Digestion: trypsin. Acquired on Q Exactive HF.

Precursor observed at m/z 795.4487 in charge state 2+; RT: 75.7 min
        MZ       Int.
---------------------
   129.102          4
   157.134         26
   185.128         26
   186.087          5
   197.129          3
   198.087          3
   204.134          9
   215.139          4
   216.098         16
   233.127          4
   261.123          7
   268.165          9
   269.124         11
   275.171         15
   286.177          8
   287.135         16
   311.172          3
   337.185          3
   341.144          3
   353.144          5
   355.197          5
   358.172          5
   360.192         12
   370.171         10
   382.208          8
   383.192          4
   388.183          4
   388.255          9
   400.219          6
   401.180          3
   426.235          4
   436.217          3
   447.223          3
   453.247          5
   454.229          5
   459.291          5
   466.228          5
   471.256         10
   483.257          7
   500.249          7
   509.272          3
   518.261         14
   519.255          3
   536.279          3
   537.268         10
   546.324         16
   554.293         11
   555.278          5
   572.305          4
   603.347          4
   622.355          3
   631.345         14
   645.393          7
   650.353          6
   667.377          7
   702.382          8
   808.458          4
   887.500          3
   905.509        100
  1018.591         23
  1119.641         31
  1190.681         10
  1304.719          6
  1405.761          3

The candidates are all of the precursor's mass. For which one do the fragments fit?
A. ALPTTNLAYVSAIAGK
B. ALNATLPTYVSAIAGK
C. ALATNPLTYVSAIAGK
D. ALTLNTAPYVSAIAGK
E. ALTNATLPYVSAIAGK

ALTNATLPYVSAIAGK, labeled E. Per candidate, the matched b and y ions number 9 for A, 11 for B, 11 for C, 12 for D and 18 for E.

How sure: 0.99
Identified fragments:
- 204.13: y2
- 275.17: y3
- 388.26: y4
- 459.29: y5
- 546.32: y6
- 645.39: y7
- 808.46: y8
- 905.51: y9
- 1018.59: y10
- 1119.64: y11
- 1190.68: y12
- 1304.72: y13
- 1405.76: y14
- 185.13: b2
- 286.18: b3
- 400.22: b4
- 471.26: b5
- 572.31: b6
- 129.10: y1-H2O
- 887.50: y9-H2O
- 268.17: b3-H2O
- 382.21: b4-H2O
- 383.19: b4-NH3
- 453.25: b5-H2O
- 454.23: b5-NH3
- 554.29: b6-H2O
- 555.28: b6-NH3
- 667.38: b7-H2O
- 157.13: a2
- 186.09: internal-NA
- 197.13: internal-LT-H2O
- 198.09: internal-TN-H2O
- 215.14: internal-LT
- 216.10: internal-TN
- 233.13: internal-PY-CO
- 261.12: internal-PY
- 269.12: internal-TNA-H2O
- 287.14: internal-TNA
- 360.19: internal-PYV
- 388.18: internal-TNAT
- 447.22: internal-PYVS
- 518.26: internal-PYVSA
- 631.35: internal-PYVSAI